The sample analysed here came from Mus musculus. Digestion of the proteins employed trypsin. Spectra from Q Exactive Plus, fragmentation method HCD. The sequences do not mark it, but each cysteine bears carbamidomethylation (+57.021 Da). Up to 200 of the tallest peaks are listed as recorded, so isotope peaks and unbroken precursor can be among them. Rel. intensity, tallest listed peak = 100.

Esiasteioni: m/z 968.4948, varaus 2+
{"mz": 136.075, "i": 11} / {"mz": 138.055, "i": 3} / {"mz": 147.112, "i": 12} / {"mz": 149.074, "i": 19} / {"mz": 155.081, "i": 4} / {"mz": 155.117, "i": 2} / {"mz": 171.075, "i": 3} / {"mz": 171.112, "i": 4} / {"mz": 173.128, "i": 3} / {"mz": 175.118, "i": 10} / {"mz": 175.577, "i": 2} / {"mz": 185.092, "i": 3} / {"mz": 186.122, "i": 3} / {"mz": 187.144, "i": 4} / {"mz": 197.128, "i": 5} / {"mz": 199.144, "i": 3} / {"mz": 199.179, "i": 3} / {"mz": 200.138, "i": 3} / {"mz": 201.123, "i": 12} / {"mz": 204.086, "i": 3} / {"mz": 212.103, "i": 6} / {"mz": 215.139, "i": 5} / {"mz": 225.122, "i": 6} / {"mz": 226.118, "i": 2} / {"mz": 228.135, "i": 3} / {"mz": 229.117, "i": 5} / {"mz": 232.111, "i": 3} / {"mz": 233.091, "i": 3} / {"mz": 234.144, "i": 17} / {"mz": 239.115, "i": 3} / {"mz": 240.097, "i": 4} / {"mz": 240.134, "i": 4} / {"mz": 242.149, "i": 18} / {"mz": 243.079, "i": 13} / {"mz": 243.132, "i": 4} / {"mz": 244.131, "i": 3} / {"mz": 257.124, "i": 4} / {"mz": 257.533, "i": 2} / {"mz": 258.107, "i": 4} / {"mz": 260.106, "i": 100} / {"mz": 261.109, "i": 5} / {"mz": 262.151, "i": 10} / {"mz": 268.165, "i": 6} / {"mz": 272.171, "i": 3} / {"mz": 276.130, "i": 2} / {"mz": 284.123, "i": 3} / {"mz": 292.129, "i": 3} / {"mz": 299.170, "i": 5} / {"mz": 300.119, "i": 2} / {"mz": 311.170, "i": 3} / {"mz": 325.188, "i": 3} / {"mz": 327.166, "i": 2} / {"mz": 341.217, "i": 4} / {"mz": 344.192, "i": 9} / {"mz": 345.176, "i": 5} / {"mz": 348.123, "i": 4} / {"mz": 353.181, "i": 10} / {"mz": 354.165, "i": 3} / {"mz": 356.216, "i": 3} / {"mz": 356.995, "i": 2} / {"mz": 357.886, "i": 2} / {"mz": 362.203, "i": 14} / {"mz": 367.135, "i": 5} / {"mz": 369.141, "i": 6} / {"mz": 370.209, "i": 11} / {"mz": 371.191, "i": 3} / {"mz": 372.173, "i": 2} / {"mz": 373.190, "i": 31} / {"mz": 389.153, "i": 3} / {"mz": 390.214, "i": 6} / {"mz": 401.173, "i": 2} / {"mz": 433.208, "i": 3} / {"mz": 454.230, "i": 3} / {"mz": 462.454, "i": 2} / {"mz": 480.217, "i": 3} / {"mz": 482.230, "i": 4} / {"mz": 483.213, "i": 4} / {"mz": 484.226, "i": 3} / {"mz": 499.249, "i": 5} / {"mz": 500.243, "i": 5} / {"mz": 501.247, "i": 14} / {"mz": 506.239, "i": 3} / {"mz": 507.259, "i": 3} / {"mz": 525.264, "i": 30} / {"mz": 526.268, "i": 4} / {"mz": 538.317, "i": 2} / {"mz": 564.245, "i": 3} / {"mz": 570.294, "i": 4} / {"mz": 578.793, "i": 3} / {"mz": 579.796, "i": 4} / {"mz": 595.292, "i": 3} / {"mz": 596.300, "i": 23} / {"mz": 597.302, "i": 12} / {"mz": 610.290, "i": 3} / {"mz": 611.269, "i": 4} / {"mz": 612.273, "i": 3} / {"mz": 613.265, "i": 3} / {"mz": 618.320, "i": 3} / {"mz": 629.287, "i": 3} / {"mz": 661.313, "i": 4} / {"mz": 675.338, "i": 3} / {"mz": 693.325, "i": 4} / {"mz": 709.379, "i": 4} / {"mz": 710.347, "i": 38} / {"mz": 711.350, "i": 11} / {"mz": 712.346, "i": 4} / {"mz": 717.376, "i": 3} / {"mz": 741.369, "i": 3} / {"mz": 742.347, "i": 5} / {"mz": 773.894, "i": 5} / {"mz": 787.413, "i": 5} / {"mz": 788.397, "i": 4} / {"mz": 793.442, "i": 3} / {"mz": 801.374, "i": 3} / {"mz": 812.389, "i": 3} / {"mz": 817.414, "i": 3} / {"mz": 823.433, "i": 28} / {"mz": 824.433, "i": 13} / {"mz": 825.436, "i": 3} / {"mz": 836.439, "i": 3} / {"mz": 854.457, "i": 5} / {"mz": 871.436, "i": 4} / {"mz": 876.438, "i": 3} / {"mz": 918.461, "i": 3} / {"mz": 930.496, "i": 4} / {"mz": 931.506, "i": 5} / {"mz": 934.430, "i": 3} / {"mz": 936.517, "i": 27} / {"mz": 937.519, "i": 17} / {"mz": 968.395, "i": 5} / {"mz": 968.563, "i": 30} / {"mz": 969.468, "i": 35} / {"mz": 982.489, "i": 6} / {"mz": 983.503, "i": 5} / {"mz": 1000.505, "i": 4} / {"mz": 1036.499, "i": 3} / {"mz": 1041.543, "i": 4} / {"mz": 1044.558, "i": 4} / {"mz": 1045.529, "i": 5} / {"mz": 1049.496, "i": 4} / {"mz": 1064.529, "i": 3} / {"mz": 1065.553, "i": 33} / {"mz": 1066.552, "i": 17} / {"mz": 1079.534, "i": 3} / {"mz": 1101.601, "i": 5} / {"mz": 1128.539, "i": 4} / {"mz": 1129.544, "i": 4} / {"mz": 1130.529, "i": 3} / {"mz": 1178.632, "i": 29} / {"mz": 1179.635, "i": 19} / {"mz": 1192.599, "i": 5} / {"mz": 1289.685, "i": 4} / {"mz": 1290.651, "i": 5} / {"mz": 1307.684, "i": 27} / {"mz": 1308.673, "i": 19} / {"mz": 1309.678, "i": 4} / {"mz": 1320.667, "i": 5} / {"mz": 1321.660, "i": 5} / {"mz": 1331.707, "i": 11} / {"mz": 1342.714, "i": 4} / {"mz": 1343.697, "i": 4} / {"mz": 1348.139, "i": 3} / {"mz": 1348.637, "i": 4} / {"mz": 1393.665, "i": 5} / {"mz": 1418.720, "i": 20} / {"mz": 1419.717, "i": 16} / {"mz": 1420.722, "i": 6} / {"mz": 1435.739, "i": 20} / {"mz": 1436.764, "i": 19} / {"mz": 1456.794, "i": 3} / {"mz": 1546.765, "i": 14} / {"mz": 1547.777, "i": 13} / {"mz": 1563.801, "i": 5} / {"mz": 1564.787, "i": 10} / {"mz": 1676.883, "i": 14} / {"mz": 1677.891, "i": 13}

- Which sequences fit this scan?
  MQLQQELELLNAYQSK (confidence 0.99)

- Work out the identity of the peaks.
  - immonium Y, 136.075
- y1, 147.112
- internal LN-CO, 200.138
- internal EL-CO, 215.139
- internal EL-H2O, 225.122
- internal LN, 228.135
- a2, 232.111
- y2, 234.144
- internal QE-H2O, 240.097
- internal QL, 242.149
- b2-NH3, 243.079
- internal EL, 243.132
- internal QQ, 257.124
- internal QE, 258.107
- b2, 260.106
- b2 13C, 261.109
- internal YQ, 292.129
- internal LNA, 299.170
- internal LLN, 341.217
- y3-H2O, 344.192
- y3-NH3, 345.176
- internal QEL-H2O, 353.181
- internal ELE-H2O, 354.165
- internal LEL, 356.216
- y3, 362.203
- internal QLQ, 370.209
- internal QEL, 371.191
- internal ELE, 372.173
- b3, 373.190
- b4-NH3, 484.226
- internal LQQE, 499.249
- b4, 501.247
- y4-H2O, 507.259
- y4, 525.264
- y4 13C, 526.268
- y5, 596.300
- y5 13C, 597.302
- y6-NH3, 693.325
- y12-H2O++, 709.379
- y6, 710.347
- y6 13C, 711.350
- y13-NH3++, 773.894
- y7, 823.433
- y7 13C, 824.433
- y7 13C2, 825.436
- b7, 871.436
- y8, 936.517
- y8 13C, 937.519
- y9, 1065.553
- y9 13C, 1066.552
- y10, 1178.632
- y10 13C, 1179.635
- y11-H2O, 1289.685
- y11-NH3, 1290.651
- y11, 1307.684
- y12-NH3, 1418.720
- y12-NH3 13C, 1419.717
- y12-NH3 13C2, 1420.722
- y12, 1435.739
- y13-NH3, 1546.765
- y13-NH3 13C, 1547.777
- y13, 1563.801
- y14, 1676.883
- y14 13C, 1677.891

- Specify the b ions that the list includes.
  b2, b3, b4 and b7.

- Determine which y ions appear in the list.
  y1, y2, y3, y4, y5, y6, y7, y8, y9, y10, y11, y12, y13 and y14.

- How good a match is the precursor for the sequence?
  Using the theoretical m/z of 968.4959, one obtains an error of -1.1 ppm.